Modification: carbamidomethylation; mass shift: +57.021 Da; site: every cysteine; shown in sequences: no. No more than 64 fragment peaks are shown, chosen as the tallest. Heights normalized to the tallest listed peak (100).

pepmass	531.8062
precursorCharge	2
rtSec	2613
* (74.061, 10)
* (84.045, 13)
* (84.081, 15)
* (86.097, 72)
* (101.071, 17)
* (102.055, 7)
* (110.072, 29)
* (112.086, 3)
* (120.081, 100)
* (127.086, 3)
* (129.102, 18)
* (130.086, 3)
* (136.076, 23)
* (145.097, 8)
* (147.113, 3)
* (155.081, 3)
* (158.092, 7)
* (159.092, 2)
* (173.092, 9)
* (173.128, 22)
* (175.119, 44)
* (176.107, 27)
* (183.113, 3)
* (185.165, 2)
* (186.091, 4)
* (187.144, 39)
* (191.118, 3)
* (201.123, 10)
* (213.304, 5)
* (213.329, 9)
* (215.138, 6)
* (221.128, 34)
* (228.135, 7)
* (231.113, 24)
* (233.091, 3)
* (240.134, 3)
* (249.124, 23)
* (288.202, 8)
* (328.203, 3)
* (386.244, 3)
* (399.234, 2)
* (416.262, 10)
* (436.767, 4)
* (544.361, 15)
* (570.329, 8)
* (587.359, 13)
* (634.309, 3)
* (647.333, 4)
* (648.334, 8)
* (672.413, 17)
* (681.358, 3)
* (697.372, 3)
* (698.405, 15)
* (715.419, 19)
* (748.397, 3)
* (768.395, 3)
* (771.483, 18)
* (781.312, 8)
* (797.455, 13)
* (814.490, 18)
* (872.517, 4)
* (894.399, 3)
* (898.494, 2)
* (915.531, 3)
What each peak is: 175.119: y1 +R | 288.202: y2 +L | 416.262: y3 +Q | 587.359: y4 +K[+43.0058] | 715.419: y5 +Q | 814.490: y6 +V | 915.531: y7 +T | 249.124: b2 +FT | 158.092: y1-NH3 | 399.234: y3-NH3 | 570.329: y4-NH3 | 797.455: y6-NH3 | 231.113: b2-H2O | 221.128: a2 | 173.128: internal TV-CO | 183.113: internal TV-H2O | 201.123: internal TV | 228.135: internal VQ | 74.061: imm T | 84.045: imm Q-NH3 | 86.097: imm L/I | 101.071: imm Q | 112.086: imm R-NH3 | 120.081: imm F
Leading candidate: FTVQK[+43.0058]QLR - fairly confident
Calculated mass: 1061.5982 Da
Cleavages seen: 7 of 7
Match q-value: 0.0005
Protein match: Myosin motor domain-containing protein (DPMN_026642, A0A9D4RDQ0)
Taxon: Dreissena polymorpha
Order taken from the database: none

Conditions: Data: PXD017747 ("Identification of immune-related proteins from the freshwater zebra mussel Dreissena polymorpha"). This one is from Dreissena polymorpha. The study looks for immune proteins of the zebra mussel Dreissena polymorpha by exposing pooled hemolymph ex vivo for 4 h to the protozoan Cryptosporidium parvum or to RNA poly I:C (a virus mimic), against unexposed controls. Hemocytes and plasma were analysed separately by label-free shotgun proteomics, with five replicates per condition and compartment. Digestion protease: trypsin. Instrument used: Q Exactive HF.